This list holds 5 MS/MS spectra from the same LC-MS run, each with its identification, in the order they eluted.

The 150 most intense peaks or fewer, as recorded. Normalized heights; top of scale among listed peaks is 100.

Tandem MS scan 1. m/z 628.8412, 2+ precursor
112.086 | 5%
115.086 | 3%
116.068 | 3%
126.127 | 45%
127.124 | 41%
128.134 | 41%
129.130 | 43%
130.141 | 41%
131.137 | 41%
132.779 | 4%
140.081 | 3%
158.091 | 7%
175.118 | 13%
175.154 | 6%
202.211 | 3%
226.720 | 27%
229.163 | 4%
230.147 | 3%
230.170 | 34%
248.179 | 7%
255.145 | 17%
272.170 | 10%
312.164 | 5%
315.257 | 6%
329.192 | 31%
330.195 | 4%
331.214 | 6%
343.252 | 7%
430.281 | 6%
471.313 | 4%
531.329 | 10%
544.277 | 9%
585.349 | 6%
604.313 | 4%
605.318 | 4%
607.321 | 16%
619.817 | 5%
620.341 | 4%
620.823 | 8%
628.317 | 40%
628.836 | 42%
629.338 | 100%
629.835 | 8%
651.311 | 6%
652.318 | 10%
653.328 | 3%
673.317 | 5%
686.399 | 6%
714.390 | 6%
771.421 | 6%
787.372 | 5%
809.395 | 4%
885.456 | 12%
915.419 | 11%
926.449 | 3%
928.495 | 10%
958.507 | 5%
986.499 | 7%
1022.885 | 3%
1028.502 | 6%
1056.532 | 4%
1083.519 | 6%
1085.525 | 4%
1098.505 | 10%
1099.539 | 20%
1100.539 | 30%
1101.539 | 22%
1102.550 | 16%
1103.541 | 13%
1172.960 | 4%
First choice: [TMT6plex]-TVTPQGDGPR (very strong)
Formula: C50[13C]4H90N15[15N]O18
Bonds covered: 6 of 9
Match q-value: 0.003
Residues the ladder does not order: P4-D7
Peak assignments:
175.118: y1
272.170: y2
329.192: y3
926.449: y9
331.214: b1
430.281: b2
531.329: b3
928.495: b7
158.091: y1-NH3
255.145: y2-NH3
312.164: y3-NH3
809.395: y8-H2O
628.836: parent(2+)
112.086: imm(R-NH3)
230.170: tag ion
126.127: reporter
127.124: reporter
128.134: reporter
129.130: reporter
130.141: reporter
131.137: reporter
330.195: y3 isotope
Probable co-eluting peptide: [TMT6plex]-LQNEGNTPR, 2+, precursor 629.34. Ions: b2 471.313, y5 544.277, b3 585.349, y6 673.317, b4 714.390, b5 771.421, y7 787.372, b6 885.456, y8 915.419, b7 986.499

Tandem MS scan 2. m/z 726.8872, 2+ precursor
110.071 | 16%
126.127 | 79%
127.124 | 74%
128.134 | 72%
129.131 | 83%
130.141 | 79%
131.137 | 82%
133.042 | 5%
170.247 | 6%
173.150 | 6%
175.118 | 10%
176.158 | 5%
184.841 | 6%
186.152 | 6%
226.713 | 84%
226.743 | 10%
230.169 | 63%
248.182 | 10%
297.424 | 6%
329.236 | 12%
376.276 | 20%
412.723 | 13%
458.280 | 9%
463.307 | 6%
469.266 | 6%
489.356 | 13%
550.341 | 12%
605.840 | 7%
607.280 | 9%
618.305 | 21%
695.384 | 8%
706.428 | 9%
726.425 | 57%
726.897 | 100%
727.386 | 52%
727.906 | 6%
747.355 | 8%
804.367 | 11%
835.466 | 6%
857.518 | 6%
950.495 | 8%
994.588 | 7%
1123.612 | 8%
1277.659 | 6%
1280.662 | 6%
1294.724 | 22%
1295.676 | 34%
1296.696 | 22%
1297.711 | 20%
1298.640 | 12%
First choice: [TMT6plex]-SWDEGVSSK[TMT6plex] (very strong)
Formula: C58[13C]8H103N13[15N]2O21
Bonds covered: 7 of 8
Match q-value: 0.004
Residues the ladder does not order: S1-W2
Peak assignments:
376.276: y1
463.307: y2
550.341: y3
706.428: y5
835.466: y6
950.495: y7
618.305: b3
747.355: b4
804.367: b5
726.897: parent(2+)
230.169: tag ion
126.127: reporter
127.124: reporter
128.134: reporter
129.131: reporter
130.141: reporter
131.137: reporter
727.386: parent(2+) isotope

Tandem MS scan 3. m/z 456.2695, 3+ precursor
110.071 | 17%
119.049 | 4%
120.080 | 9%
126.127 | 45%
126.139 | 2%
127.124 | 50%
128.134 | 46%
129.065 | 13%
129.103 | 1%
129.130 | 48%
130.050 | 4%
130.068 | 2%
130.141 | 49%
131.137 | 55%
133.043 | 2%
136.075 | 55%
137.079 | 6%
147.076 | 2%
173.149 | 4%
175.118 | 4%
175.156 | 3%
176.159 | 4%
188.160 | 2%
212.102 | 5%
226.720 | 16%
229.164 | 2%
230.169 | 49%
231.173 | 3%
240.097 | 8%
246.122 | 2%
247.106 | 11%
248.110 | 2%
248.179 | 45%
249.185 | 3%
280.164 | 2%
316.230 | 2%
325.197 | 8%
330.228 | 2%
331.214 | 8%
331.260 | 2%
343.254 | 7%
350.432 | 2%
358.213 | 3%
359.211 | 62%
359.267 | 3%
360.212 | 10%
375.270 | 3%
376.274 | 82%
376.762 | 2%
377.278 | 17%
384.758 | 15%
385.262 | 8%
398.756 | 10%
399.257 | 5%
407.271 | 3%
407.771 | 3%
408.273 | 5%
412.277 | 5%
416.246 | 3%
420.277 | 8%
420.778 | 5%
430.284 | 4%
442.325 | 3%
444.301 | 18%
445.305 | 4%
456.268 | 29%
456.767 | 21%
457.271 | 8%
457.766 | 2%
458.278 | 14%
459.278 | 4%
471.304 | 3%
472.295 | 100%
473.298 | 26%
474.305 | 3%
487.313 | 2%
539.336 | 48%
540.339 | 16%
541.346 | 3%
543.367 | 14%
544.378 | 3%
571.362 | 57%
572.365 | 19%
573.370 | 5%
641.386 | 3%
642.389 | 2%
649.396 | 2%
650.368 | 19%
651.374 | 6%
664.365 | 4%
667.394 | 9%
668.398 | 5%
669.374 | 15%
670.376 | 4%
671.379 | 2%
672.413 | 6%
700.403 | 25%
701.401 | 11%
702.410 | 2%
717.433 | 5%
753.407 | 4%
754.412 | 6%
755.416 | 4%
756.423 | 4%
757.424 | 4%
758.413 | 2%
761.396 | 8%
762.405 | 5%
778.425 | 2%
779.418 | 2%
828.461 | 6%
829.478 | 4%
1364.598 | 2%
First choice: [TMT6plex]-ELVEQYK[TMT6plex] (very strong)
Formula: C57[13C]8H105N11[15N]2O18
Bonds covered: 6 of 6
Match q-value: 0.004
Residues the ladder does not order: none
Peak assignments:
376.274: y1
539.336: y2
667.394: y3
359.211: b1
472.295: b2
571.362: b3
700.403: b4
828.461: b5
650.368: y3-NH3
778.425: y4-H2O
331.214: a1
444.301: a2
543.367: a3
672.413: a4
456.268: parent(3+)
136.075: imm(Y)
230.169: tag ion
126.127: reporter
127.124: reporter
128.134: reporter
129.130: reporter
130.141: reporter
131.137: reporter
137.079: imm(Y) isotope
231.173: tag ion isotope
360.212: b1 isotope
377.278: y1 isotope
445.305: a2 isotope
473.298: b2 isotope
474.305: b2 2nd isotope
540.339: y2 isotope
541.346: y2 2nd isotope
544.378: a3 isotope
572.365: b3 isotope
573.370: b3 2nd isotope
651.374: y3-NH3 isotope
668.398: y3 isotope
701.401: b4 isotope
702.410: b4 2nd isotope
779.418: y4-H2O isotope
829.478: b5 isotope

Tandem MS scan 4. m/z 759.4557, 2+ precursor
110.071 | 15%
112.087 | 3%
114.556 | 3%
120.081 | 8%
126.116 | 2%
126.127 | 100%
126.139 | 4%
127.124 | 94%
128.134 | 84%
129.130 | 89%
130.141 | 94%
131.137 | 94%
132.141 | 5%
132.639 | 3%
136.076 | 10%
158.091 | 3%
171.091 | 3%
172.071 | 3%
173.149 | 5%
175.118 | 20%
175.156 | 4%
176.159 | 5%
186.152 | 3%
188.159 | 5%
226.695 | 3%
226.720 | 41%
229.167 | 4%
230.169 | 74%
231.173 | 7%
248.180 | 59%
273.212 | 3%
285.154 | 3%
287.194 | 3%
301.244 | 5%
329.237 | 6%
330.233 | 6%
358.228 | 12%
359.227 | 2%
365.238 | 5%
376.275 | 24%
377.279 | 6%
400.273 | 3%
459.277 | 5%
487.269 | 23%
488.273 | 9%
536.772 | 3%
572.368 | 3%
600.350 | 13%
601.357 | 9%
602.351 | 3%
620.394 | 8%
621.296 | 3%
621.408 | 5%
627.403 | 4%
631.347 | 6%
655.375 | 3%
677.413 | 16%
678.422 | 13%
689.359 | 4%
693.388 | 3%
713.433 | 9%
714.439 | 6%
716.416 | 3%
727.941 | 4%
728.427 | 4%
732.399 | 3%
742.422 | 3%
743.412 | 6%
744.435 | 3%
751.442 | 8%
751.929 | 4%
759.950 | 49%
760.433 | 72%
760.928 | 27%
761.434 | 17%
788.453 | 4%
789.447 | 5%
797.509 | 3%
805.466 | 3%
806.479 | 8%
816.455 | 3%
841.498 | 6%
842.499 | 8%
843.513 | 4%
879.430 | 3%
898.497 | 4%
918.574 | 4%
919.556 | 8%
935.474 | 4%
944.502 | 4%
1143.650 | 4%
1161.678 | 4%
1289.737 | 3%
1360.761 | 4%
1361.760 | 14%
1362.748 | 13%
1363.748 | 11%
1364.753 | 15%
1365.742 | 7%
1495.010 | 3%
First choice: [TMT6plex]-QEILQGPFK[TMT6plex] (very strong)
Formula: C65[13C]8H118N14[15N]2O18
Bonds covered: 7 of 8
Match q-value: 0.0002
Residues the ladder does not order: P7-F8
Peak assignments:
376.275: y1
620.394: y3
677.413: y4
805.466: y5
918.574: y6
358.228: b1
487.269: b2
600.350: b3
713.433: b4
841.498: b5
898.497: b6
788.453: y5-NH3
1143.650: y8-NH3
330.233: a1
459.277: a2
572.368: a3
120.081: imm(F)
230.169: tag ion
126.116: reporter
126.127: reporter
127.124: reporter
128.134: reporter
129.130: reporter
130.141: reporter
131.137: reporter
132.141: reporter isotope
231.173: tag ion isotope
359.227: b1 isotope
377.279: y1 isotope
488.273: b2 isotope
601.357: b3 isotope
602.351: b3 2nd isotope
678.422: y4 isotope
714.439: b4 isotope

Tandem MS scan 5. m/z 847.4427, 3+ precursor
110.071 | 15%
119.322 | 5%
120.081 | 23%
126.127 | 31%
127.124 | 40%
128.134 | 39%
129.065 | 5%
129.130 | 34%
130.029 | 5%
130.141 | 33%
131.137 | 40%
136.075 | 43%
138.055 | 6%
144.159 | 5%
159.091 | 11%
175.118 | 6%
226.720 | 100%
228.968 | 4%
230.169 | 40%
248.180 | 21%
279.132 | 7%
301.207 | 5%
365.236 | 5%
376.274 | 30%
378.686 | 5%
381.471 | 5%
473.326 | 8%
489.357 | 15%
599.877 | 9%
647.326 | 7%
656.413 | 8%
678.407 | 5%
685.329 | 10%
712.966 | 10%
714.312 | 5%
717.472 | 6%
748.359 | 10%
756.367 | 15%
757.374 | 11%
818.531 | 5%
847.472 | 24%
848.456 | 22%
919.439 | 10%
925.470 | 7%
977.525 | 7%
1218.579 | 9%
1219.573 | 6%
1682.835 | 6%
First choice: [TMT6plex]-DGPGEAYLADIYNNTEVLK[TMT6plex] (strong)
Formula: C108[13C]8H180N24[15N]2O37
Bonds covered: 8 of 18
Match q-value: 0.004
Protein match: Methylthioribose kinase (MTK, Q9C6D2)
Species: Arabidopsis thaliana
Residues the ladder does not order: D1-E5, L8-D10, I11-N14, E16-V17
Peak assignments:
376.274: y1
489.357: y2
717.472: y4
818.531: y5
685.329: b5
756.367: b6
919.439: b7
1218.579: b10
136.075: imm(Y)
230.169: tag ion
126.127: reporter
127.124: reporter
128.134: reporter
129.130: reporter
130.141: reporter
131.137: reporter
757.374: b6 isotope
1219.573: b10 isotope

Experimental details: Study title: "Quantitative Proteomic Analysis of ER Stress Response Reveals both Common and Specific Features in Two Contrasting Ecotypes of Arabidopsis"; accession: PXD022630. Sampled organism(s): Arabidopsis thaliana. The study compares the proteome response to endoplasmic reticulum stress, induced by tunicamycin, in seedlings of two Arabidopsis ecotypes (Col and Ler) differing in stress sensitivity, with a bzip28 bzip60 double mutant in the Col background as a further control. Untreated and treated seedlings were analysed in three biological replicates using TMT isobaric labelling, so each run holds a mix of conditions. The proteins had been digested by trypsin. The instrument was Q Exactive, and the fragmentation method was HCD.